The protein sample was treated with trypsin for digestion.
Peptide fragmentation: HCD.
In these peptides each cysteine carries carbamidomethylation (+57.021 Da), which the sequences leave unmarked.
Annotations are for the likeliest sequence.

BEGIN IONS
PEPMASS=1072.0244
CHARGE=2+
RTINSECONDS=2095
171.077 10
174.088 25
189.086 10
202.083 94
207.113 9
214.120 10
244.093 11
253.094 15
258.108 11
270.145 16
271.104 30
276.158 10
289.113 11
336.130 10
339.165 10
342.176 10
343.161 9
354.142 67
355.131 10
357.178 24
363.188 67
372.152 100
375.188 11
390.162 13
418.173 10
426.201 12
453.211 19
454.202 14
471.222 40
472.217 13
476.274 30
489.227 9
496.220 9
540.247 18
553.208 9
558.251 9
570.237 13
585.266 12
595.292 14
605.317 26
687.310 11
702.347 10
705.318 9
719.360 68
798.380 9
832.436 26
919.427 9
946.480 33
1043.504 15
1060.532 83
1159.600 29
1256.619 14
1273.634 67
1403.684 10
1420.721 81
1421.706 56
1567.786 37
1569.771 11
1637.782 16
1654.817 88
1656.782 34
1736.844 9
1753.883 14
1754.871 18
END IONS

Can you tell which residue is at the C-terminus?
Lysine, written K.

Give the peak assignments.
ST-H2O internal 171.077; a2 174.088; ST internal 189.086; b2 202.083; NV internal 214.120; NE internal 244.093; b3-H2O 271.104; y2 276.158; b3 289.113; INE-H2O internal 339.165; NNI internal 342.176; INE internal 357.178; y3 363.188; b4-H2O 372.152; SSTV internal 375.188; b4 390.162; b5-H2O 471.222; y4 476.274; b5 489.227; SFFN internal 496.220; b6-H2O 558.251; y5 605.317; y12-NH3++ 702.347; b7-H2O 705.318; y6 719.360; y7 832.436; y8 946.480; y9-NH3 1043.504; y9 1060.532; y10 1159.600; y11-NH3 1256.619; y11 1273.634; y12-NH3 1403.684; y12 1420.721; y13 1567.786; y14-NH3 1637.782; y14 1654.817; y15-NH3 1736.844; y15 1753.883

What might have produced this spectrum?
NSSTVSFFNVNNINEISEK [0.99]

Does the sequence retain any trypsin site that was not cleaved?
Count: 0.